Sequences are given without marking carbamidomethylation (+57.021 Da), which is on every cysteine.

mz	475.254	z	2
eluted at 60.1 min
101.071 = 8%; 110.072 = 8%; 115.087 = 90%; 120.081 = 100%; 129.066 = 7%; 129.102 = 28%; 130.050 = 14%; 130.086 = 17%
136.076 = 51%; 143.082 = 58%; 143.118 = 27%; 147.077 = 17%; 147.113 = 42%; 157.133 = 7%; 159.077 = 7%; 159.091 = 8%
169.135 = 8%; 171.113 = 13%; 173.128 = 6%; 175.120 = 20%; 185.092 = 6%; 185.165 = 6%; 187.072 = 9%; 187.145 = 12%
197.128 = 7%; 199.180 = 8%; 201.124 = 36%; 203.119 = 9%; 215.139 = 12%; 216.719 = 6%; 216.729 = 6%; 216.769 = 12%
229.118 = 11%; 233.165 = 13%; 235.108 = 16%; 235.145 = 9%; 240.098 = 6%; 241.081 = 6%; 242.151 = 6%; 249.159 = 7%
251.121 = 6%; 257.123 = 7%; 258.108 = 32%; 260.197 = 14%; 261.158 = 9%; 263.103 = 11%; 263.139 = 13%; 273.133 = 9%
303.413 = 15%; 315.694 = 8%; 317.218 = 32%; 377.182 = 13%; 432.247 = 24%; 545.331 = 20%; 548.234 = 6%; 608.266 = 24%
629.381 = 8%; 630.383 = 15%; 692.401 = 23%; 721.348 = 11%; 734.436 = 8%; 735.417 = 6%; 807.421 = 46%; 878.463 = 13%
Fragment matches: y1 +K = 147.113, y2 +I = 260.197, y3 +G = 317.218, y4 +D = 432.247, y5 +L = 545.331, y6 +F = 692.401, y7 +D = 807.421, y8 +A = 878.463, b2 +AA = 143.082, b3 +D = 258.108, y1-H2O = 129.102, y1-NH3 = 130.086, b3-H2O = 240.098, a2 = 115.087, internal-GI-CO = 143.118, internal-AD-CO = 159.077, internal-GI = 171.113, internal-AD = 187.072, internal-LD-CO = 201.124, internal-LD = 229.118, internal-FL-CO = 233.165, internal-DF-CO = 235.108, internal-FL = 261.158, internal-DF = 263.103, Imm-F = 120.081
Peptide: AADFLDGIK
Reliability: 99%
Competing matches: none found
PTMs: none
Bonds covered: 8 of 8
Order taken from the database: none

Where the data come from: Proteolysis: trypsin. Method used for fragmentation: HCD.